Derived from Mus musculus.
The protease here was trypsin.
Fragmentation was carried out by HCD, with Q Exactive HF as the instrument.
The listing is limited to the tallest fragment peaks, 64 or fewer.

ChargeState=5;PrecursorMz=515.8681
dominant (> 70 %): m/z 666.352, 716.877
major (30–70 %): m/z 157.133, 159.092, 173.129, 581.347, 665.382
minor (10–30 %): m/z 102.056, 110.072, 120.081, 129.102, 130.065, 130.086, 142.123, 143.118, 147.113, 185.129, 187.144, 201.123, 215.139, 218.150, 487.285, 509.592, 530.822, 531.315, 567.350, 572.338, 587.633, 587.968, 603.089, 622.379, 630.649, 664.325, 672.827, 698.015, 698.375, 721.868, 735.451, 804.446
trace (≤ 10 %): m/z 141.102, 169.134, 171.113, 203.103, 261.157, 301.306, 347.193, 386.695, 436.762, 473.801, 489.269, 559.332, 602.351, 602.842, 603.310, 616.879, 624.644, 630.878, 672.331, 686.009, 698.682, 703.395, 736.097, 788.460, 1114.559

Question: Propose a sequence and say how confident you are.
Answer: IAIWTTECENRDAVTHIGRVYK
Reliability: 99%

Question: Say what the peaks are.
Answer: 147.113 y1+ | 622.379 y5+ | 735.451 y6+ | 436.762 y7++ | 487.285 y8++ | 572.338 y10++ | 587.633 y15+++ | 630.649 y16+++ | 664.325 y17+++ | 698.015 y18+++ | 185.129 b2+ | 129.102 y1-H2O+ | 130.086 y1-NH3+ | 157.133 a2+ | 102.056 immonium E | 110.072 immonium H | 159.092 immonium W | 587.968 y15+++ 13C
Probably mixed in: RPPVLRAGVNTVTTLVENK, 4+, precursor 516.80. Ions: 261.157 y2+ | 489.269 y4+ | 602.351 y5+ | 703.395 y6+ | 804.446 y7+